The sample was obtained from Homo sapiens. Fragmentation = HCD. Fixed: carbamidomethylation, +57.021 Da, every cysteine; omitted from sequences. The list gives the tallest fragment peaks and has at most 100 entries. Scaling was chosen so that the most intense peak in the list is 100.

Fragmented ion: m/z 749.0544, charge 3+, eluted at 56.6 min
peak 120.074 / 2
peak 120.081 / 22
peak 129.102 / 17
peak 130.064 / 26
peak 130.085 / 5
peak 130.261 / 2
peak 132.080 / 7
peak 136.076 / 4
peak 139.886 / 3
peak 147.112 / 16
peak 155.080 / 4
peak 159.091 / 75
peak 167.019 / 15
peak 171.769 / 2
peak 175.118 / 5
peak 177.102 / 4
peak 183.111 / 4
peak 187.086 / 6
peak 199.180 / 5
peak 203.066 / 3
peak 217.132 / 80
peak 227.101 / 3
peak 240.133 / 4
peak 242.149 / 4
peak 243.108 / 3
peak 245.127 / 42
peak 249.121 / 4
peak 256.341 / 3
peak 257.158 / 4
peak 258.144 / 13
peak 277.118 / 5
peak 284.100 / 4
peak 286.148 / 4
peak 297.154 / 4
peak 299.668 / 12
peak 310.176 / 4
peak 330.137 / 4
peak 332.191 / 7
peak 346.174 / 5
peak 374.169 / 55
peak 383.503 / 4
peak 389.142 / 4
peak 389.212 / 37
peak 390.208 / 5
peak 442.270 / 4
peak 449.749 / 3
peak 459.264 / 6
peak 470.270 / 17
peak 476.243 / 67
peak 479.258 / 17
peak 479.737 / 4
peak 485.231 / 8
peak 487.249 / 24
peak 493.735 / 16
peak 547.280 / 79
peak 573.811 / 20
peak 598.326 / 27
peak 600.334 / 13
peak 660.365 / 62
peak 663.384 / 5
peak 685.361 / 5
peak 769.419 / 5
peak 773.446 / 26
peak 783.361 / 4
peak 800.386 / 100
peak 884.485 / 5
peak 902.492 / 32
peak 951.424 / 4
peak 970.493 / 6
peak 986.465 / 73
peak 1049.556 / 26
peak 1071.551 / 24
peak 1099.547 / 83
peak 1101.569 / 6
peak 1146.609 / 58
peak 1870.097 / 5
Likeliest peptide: REALQSDWLPFELLASGGQK
Est. probability: 99%
Formula: C101H157N27O31 | Error: -5.6 ppm | Backbone bonds with an ion: 16 of 19 | From protein: UBX domain-containing protein 6 (UBXN6, Q9BZV1) | Position in protein: 367-386 | Precursor neutral mass: 2244.141 Da | Residues whose order the peaks leave open: R1-E2, A3-L4, G18-Q19
Labelled peaks: 800.386 [b7], 1099.547 [b9], 217.132 [int(PF-CO)], 547.280 [y6], 159.091 [immonium W], 986.465 [b8], 476.243 [y5], 660.365 [y7], 1146.609 [y11], 374.169 [int(PFE)], 245.127 [int(PF)], 389.212 [y4], 902.492 [y9], 598.326 [b5], 773.446 [y8], 1049.556 [y10], 487.249 [int(LPFE)], 1071.551 [a9], 120.081 [immonium F], 573.811 [y11 2+], 470.270 [b4], 129.102 [y1-H2O], 493.735 [b8 2+], 147.112 [y1], 600.334 [int(PFELL)], 258.144 [y2-NH3], 299.668 [b5 2+], 332.191 [y3], 884.485 [y9-H2O], 277.118 [int(FE)], 130.085 [y1-NH3], 685.361 [b6], 249.121 [int(FE-CO)], 257.158 [y2-H2O], 783.361 [b7-NH3], 286.148 [b2], 330.137 [int(SGGQ)], 242.149 [int(LQ)], 389.142 [int(SDW)], 243.108 [int(GGQ)], 203.066 [int(SD)]